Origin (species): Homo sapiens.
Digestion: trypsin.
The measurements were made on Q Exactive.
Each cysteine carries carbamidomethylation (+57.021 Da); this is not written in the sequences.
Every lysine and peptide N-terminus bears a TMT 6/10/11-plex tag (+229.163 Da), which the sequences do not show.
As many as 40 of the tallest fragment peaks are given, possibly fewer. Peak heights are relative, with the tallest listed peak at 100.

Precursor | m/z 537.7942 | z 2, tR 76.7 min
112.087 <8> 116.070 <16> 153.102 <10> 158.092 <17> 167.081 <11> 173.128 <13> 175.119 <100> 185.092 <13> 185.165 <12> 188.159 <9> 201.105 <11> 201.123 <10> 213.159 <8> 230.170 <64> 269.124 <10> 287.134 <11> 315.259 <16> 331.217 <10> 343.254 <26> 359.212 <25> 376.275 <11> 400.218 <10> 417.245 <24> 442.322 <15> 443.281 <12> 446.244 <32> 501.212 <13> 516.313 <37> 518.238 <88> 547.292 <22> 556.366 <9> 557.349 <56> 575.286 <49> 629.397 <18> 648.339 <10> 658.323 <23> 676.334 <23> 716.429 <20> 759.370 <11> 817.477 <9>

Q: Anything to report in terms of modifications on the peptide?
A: The answer is no.

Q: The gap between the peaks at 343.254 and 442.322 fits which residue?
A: The step is 99.068; valine (V) has residue mass 99.068 and matches it.

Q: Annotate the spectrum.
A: 175.12 -> y1 | 518.24 -> y4 | 230.17 -> whole tag | 557.35 -> b3 | 343.25 -> b1 | 158.09 -> y1-NH3 | 315.26 -> a1 | 442.32 -> b2 | 501.21 -> y4-NH3 | 112.09 -> imm. R-NH3

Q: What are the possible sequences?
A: LVDPMDR
Est. probability: 0.85

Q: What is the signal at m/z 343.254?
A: The signal at m/z 343.254 is annotated b1: the first residue (L), charge 1+.

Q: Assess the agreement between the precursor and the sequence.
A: The calculated m/z equals 537.7944; accordingly, the error equals -0.3 ppm.

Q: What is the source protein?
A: Amyloid beta precursor protein binding family B member 2 (APBB2, Q92870), residues 481 to 487; the same sequence is also encoded elsewhere (other genes: 1).